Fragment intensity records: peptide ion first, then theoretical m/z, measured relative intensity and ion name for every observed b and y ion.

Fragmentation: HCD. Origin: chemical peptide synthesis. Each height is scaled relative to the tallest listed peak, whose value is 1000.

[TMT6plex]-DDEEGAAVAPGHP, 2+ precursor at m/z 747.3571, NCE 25
253.130; 40 <y2>,
310.151; 20 <y3>,
407.204; 360 <y4>,
460.224; 30 <b2>,
478.241; 70 <y5>,
577.309; 10 <y6>,
589.267; 10 <b3>,
689.825; 1000 <b12(2+)>,
718.309; 20 <b4>,
776.405; 10 <y9>,
846.368; 30 <b6>,
917.405; 60 <b7>,
1016.473; 140 <b8>,
1034.490; 20 <y11>,
1087.510; 380 <b9>,
1241.585; 50 <b11>

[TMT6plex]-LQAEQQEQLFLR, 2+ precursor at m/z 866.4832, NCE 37
175.119; 800 <y1>,
288.203; 130 <y2>,
343.254; 1000 <b1>,
435.271; 150 <y3>,
471.313; 870 <b2>,
542.350; 460 <b3>,
548.355; 130 <y4>,
671.393; 750 <b4>,
676.414; 450 <y5>,
799.451; 490 <b5>,
805.457; 130 <y6>,
927.510; 310 <b6>,
933.515; 170 <y7>,
1056.552; 400 <b7>,
1061.574; 330 <y8>,
1184.611; 340 <b8>,
1190.616; 240 <y9>,
1261.654; 420 <y10>,
1297.695; 150 <b9>,
1389.712; 470 <y11>,
1444.763; 70 <b10>,
1557.847; 160 <b11>

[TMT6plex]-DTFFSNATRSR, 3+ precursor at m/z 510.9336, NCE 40
175.119; 300 <y1>,
209.630; 30 <y3(2+)>,
260.154; 30 <y4(2+)>,
262.151; 180 <y2>,
295.672; 60 <y5(2+)>,
345.197; 310 <b1>,
352.694; 50 <y6(2+)>,
396.210; 80 <y7(2+)>,
418.252; 220 <y3>,
446.245; 860 <b2>,
469.744; 100 <y8(2+)>,
519.300; 50 <y4>,
543.278; 100 <y9(2+)>,
590.337; 50 <y5>,
593.313; 1000 <b3>,
593.802; 360 <y10(2+)>,
635.325; 110 <b9(2+)>,
678.841; 60 <b10(2+)>,
704.380; 50 <y6>,
740.382; 280 <b4>,
791.412; 100 <y7>,
827.414; 130 <b5>,
938.480; 60 <y8>,
941.457; 60 <b6>,
1012.494; 30 <b7>,
1085.549; 10 <y9>,
1113.541; 10 <b8>

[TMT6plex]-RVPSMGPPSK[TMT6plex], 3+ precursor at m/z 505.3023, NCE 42
193.639; 130 <b1(2+)>,
243.174; 20 <b2(2+)>,
280.684; 220 <y3(2+)>,
291.700; 20 <b3(2+)>,
329.210; 220 <y4(2+)>,
335.216; 170 <b4(2+)>,
376.276; 410 <y1>,
386.271; 140 <b1>,
400.736; 80 <b5(2+)>,
429.247; 280 <b6(2+)>,
463.308; 370 <y2>,
477.773; 240 <b7(2+)>,
485.340; 40 <b2>,
515.284; 10 <y8(2+)>,
526.300; 40 <b8(2+)>,
560.361; 1000 <y3>,
569.816; 20 <b9(2+)>,
657.413; 160 <y4>,
669.424; 60 <b4>,
714.435; 110 <y5>,
800.465; 40 <b5>,
845.475; 10 <y6>,
857.486; 180 <b6>,
1029.560; 20 <y8>

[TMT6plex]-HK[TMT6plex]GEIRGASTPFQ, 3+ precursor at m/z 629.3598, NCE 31
147.076; 1000 <y1>,
294.145; 150 <y2>,
362.747; 70 <b2(2+)>,
367.229; 50 <b1>,
391.198; 380 <y3>,
455.779; 120 <b4(2+)>,
492.245; 40 <y4>,
590.372; 40 <b6(2+)>,
654.401; 40 <b8(2+)>,
697.917; 100 <b9(2+)>,
748.441; 570 <b10(2+)>,
760.425; 50 <y12(2+)>,
796.967; 50 <b11(2+)>,
870.501; 610 <b12(2+)>,
910.551; 30 <b4>,
976.521; 30 <y9>,
1162.585; 50 <y11>

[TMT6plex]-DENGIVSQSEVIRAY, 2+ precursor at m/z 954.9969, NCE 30
182.081; 50 <y1>,
253.118; 50 <y2>,
345.197; 1000 <b1>,
409.219; 240 <y3>,
474.240; 610 <b2>,
522.303; 160 <y4>,
588.283; 350 <b3>,
621.372; 320 <y5>,
645.304; 430 <b4>,
750.414; 90 <y6>,
758.388; 740 <b5>,
828.941; 550 <b13(2+)>,
837.446; 170 <y7>,
857.457; 700 <b6>,
864.460; 230 <b14(2+)>,
944.489; 180 <b7>,
965.505; 100 <y8>,
1052.537; 340 <y9>,
1072.547; 120 <b8>,
1151.605; 300 <y10>,
1159.579; 40 <b9>,
1264.690; 50 <y11>,
1288.622; 160 <b10>,
1321.711; 150 <y12>,
1387.690; 100 <b11>,
1435.754; 150 <y13>,
1500.774; 60 <b12>,
1564.797; 160 <y14>

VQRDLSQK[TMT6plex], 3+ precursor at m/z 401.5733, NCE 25
228.134; 70 <b2>,
250.135; 100 <b4(2+)>,
252.671; 70 <y2(2+)>,
296.187; 40 <y3(2+)>,
306.677; 60 <b5(2+)>,
350.193; 60 <b6(2+)>,
376.276; 1000 <y1>,
414.222; 30 <b7(2+)>,
488.293; 410 <y6(2+)>,
499.262; 150 <b4>,
504.334; 450 <y2>,
552.322; 840 <y7(2+)>,
591.366; 170 <y3>,
612.346; 250 <b5>,
699.378; 180 <b6>

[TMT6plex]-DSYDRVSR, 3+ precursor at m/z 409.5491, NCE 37
175.119; 1000 <y1>,
259.164; 670 <y4(2+)>,
262.151; 310 <y2>,
345.197; 400 <b1>,
361.219; 320 <y3>,
432.229; 670 <b2>,
433.714; 260 <b5(2+)>,
441.725; 740 <y7(2+)>,
526.764; 90 <b7(2+)>,
595.292; 180 <b3>,
710.319; 240 <b4>

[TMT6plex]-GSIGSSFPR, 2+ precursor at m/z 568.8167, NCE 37
175.119; 260 <y1>,
272.172; 270 <y2>,
287.192; 110 <b1>,
374.224; 190 <b2>,
419.240; 80 <y3>,
487.308; 180 <b3>,
506.272; 60 <y4>,
544.329; 190 <b4>,
593.304; 40 <y5>,
631.361; 320 <b5>,
650.326; 200 <y6>,
718.393; 1000 <b6>,
763.410; 150 <y7>,
850.442; 150 <y8>,
865.462; 600 <b7>

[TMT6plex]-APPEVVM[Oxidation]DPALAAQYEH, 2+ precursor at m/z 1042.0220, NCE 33
156.077; 1000 <y1>,
285.119; 262 <y2>,
301.207; 381 <b1>,
398.260; 119 <b2>,
448.183; 393 <y3>,
576.241; 190 <y4>,
624.355; 143 <b4>,
647.278; 357 <y5>,
718.315; 179 <y6>,
723.424; 202 <b5>,
822.492; 190 <b6>,
831.400; 107 <y7>,
969.528; 60 <b7>,
999.489; 298 <y9>,
1084.555; 238 <b8>,
1252.645; 95 <b10>

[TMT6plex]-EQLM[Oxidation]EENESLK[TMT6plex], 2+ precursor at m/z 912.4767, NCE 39
359.213; 880 <b1>,
376.276; 910 <y1>,
487.271; 1000 <b2>,
489.360; 280 <y2>,
576.392; 460 <y3>,
600.355; 490 <b3>,
705.434; 150 <y4>,
747.391; 40 <b4>,
819.477; 200 <y5>,
876.433; 30 <b5>,
948.520; 140 <y6>,
1005.476; 20 <b6>,
1077.562; 120 <y7>,
1119.519; 10 <b7>,
1248.562; 10 <b8>